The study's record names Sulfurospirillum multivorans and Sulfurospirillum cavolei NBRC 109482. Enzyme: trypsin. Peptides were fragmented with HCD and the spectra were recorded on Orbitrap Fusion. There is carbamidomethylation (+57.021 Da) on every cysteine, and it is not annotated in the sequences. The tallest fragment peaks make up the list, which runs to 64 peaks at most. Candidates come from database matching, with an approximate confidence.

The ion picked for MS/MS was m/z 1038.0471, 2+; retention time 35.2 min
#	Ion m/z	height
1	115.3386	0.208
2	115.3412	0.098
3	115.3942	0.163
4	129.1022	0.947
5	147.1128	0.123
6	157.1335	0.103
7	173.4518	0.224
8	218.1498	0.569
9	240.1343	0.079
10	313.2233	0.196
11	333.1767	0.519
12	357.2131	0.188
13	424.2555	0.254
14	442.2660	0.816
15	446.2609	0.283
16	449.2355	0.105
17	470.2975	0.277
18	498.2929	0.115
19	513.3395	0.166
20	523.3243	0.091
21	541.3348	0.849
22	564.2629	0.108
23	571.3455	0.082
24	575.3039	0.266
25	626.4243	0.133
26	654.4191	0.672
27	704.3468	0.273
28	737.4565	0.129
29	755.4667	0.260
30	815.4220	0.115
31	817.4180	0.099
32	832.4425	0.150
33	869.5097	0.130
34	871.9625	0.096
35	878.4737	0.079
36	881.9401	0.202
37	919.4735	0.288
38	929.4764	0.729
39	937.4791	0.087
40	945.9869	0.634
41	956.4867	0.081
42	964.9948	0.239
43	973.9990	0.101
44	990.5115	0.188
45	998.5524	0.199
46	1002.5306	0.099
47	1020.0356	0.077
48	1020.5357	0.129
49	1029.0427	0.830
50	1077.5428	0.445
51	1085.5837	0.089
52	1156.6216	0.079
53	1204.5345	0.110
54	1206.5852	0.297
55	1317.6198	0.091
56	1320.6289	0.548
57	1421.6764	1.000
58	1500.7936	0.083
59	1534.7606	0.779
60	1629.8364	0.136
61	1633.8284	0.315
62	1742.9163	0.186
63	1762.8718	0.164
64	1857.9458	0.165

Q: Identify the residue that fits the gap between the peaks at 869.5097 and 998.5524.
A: The spacing of 129.0427 matches glutamate (E), whose residue mass is 129.0426.

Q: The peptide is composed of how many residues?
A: It contains 19 residues.

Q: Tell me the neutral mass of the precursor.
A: Computed: 2074.080 Da. Method: (m/z − 1.00728) × 2.

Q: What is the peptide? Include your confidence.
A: ALKEVLTNESASKEEIDAK
Conf.: secure, 99%

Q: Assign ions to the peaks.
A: y(13) at 1421.6764, y(1)-H2O at 129.1022, b(5) at 541.3348, p-H2O^2 at 1029.0427, b(4) at 442.2660, y(14) at 1534.7606, b(17)^2 at 929.4764, b(6) at 654.4191, y(17)^2 at 945.9869, y(2) at 218.1498, y(12) at 1320.6289, y(3) at 333.1767, y(10) at 1077.5428, y(15) at 1633.8284, y(11) at 1206.5852, y(8) at 919.4735, y(4) at 446.2609, int LKEV at 470.2975, y(6) at 704.3468, y(5) at 575.3039, b(7) at 755.4667, b(4)-H2O at 424.2555, b(18)^2 at 964.9948, y(16)^2 at 881.9401, b(9) at 998.5524, b(3) at 313.2233, int KEV at 357.2131, y(9) at 990.5115, b(16) at 1742.9163, a(5) at 513.3395, b(17) at 1857.9458, y(16) at 1762.8718, y(7) at 832.4425, b(15) at 1629.8364, a(6) at 626.4243, b(8) at 869.5097, b(7)-H2O at 737.4565, y(1) at 147.1128, b(15)^2 at 815.4220, a(2) at 157.1335, y(18)^2 at 1002.5306, y(15)^2 at 817.4180, b(16)^2 at 871.9625, b(5)-H2O at 523.3243, b(10) at 1085.5837, y(17)-NH3^2 at 937.4791, b(14) at 1500.7936, b(18)-NH3^2 at 956.4867, b(11) at 1156.6216

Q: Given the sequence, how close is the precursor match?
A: That is an error of +0.1 ppm, since the calculated m/z is 1038.0470.